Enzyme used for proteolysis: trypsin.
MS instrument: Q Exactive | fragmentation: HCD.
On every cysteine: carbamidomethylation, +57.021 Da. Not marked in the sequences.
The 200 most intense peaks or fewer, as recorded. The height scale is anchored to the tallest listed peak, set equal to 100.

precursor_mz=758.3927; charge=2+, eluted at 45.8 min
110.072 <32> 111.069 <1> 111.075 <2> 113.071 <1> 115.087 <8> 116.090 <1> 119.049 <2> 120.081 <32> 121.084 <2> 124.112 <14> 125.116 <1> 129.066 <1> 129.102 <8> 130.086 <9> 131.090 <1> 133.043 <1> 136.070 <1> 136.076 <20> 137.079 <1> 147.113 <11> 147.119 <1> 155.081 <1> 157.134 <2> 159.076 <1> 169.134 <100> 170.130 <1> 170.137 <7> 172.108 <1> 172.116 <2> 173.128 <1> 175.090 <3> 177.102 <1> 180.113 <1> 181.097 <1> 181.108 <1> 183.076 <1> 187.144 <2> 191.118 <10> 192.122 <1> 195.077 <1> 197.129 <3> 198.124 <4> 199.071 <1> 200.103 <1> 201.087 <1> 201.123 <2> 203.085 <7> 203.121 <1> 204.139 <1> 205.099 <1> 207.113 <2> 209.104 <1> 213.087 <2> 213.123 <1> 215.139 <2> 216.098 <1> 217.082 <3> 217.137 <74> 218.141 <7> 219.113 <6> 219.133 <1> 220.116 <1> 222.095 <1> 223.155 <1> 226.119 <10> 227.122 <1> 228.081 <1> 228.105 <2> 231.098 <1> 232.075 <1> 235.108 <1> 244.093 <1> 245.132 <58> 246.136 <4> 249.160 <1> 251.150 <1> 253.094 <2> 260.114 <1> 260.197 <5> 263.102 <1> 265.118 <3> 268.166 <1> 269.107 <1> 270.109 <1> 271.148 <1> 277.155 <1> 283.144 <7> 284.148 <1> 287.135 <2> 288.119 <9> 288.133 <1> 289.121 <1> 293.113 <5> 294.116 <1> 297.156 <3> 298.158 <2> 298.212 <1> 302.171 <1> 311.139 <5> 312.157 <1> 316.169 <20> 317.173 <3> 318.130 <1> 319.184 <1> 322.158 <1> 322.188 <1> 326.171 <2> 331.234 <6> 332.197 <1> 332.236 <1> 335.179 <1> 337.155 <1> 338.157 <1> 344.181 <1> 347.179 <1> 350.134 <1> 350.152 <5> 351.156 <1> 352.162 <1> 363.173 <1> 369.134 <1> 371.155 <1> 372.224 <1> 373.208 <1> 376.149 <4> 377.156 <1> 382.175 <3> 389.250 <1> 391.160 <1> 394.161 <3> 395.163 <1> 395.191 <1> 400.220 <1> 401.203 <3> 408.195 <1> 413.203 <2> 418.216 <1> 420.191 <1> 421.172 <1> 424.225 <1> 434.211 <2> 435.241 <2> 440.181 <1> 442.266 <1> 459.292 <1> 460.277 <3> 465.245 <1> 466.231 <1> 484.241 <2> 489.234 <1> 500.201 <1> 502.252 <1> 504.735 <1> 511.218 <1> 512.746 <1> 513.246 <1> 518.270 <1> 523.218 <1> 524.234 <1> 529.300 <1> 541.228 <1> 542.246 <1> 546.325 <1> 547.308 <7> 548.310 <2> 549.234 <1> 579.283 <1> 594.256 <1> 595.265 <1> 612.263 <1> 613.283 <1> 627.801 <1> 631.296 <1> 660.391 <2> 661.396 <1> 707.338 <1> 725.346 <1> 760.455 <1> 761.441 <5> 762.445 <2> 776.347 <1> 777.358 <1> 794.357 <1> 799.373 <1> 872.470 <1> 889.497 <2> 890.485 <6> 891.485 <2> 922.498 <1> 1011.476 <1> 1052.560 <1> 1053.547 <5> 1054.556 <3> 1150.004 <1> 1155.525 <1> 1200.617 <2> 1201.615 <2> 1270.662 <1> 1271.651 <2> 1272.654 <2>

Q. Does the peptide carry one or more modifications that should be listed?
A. Yes, modified as follows: deamidation on Q10.

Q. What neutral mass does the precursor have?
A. Using (m/z − 1.00728) × 2, the mass is 1514.771 Da.

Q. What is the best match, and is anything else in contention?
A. LMAFYETISQ[Deamidated]AIK - 0.99

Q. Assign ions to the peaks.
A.
147.11: y(1) +K
260.20: y(2) +I
331.23: y(3) +A
460.28: y(4) +Q[Deamidated]
547.31: y(5) +S
660.39: y(6) +I
761.44: y(7) +T
890.49: y(8) +E
1053.55: y(9) +Y
1200.62: y(10) +F
1271.65: y(11) +A
245.13: b(2) +LM
316.17: b(3) +A
129.10: y(1)-H2O
130.09: y(1)-NH3
442.27: y(4)-H2O
529.30: y(5)-H2O
322.19: y(6)-NH3 2+
872.47: y(8)-H2O
518.27: y(9)-H2O 2+
217.14: a(2)
173.13: internal IS-CO
175.09: internal MA-CO
187.14: internal TI-CO
191.12: internal AF-CO
197.13: internal TI-H2O
199.07: internal SQ[Deamidated]-H2O
201.09: internal Q[Deamidated]A
201.12: internal IS
203.09: internal MA
213.09: internal ET-H2O
215.14: internal TI
217.08: internal SQ[Deamidated]
219.11: internal AF
231.10: internal ET
265.12: internal YE-CO
270.11: internal SQ[Deamidated]A-H2O
283.14: internal FY-CO
288.12: internal SQ[Deamidated]A
293.11: internal YE
302.17: internal TIS
311.14: internal FY
326.17: internal ETI-H2O
344.18: internal ETI
350.15: internal MAF
376.15: internal YET-H2O
382.18: internal AFY
394.16: internal YET
401.20: internal ISQ[Deamidated]A
440.18: internal FYE
511.22: internal AFYE
541.23: internal FYET
120.08: imm(F)
136.08: imm(Y)
121.08: imm(F) iso1
131.09: y(1)-NH3 iso1
137.08: imm(Y) iso1
192.12: internal AF-CO iso1
218.14: a(2) iso1
220.12: internal AF iso1
246.14: b(2) iso1
284.15: internal FY-CO iso1
289.12: internal SQ[Deamidated]A iso1
294.12: internal YE iso1
317.17: b(3) iso1
332.24: y(3) iso1
351.16: internal MAF iso1
377.16: internal YET-H2O iso1
395.16: internal YET iso1
548.31: y(5) iso1
661.40: y(6) iso1
762.45: y(7) iso1
891.49: y(8) iso1
1054.56: y(9) iso1
1201.62: y(10) iso1
1272.65: y(11) iso1

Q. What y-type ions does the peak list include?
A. y1, y2, y3, y4, y5, y6, y7, y8, y9, y10 and y11.